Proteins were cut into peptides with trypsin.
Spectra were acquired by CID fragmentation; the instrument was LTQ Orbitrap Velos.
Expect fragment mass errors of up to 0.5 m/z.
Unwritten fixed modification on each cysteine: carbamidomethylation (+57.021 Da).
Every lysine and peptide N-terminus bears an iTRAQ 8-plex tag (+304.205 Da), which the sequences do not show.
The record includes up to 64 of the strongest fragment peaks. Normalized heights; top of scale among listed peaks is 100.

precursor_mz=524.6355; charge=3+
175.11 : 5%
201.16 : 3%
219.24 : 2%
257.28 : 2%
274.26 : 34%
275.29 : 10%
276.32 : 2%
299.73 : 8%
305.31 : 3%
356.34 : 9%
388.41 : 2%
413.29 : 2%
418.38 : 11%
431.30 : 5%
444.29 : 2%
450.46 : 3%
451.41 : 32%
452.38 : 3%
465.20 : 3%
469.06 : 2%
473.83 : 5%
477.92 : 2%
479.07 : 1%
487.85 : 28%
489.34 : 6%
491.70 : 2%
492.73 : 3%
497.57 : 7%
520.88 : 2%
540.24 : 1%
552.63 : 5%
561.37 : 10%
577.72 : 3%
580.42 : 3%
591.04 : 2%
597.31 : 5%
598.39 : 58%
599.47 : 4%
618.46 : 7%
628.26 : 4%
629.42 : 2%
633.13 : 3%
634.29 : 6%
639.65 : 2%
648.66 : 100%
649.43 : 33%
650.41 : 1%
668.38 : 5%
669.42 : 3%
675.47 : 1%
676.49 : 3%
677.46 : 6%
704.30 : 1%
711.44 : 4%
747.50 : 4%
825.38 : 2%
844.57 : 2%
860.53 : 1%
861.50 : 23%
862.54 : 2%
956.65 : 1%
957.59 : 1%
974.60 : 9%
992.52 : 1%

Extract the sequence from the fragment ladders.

The precursor, m/z 524.6355 with charge state 3+, has neutral mass 1570.885 Da.

From the C-terminus, the y series, with water plus one proton (19.018) as its origin:
y1 451.41: +432.39 = K(+304.21)
y2 598.39: +146.98 = maybe F, or M(+15.99)
y3 711.44: +113.05 = L/I
Last y ion to MH+: 860.45 = a gap that this step does not resolve

b series from the N-terminal end, starting value H+ (1.007):
b1 418.38: +417.37 = L/I with the terminal +304.21
b2 489.34: +70.96 = A
b3 618.46: +129.12 = E
b4 747.50: +129.04 = E
b5 861.50: +114.00 = N
b6 974.60: +113.10 = L/I
Interval from the last b ion to the full peptide (MH+ less H2O): 579.28 = a gap that could be F + K(+304.21), or K(+304.21) + M(+15.99)

Result: LAEENL<146.98>K, incomplete where a mass is shown. Leu and Ile weigh the same, so both are written L.

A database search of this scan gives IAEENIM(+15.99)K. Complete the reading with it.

- M(+15.99): calculated 147.035, observed 146.98
Its calculated mass is 1570.885 Da, and the precursor gives 1570.885.

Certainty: confident
Annotation: y2++ 299.73; y3++ 356.34; y4++ 413.29; b1 418.38; b5++ 431.30; y1 451.41; y1 iso1 452.38; b6++ 487.85; b2 489.34; b7++ 561.37; y2-H2O 580.42; y2 598.39; y2 iso1 599.47; b3 618.46; y3 711.44; b4 747.50; b5 861.50; b5 iso1 862.54; b6 974.60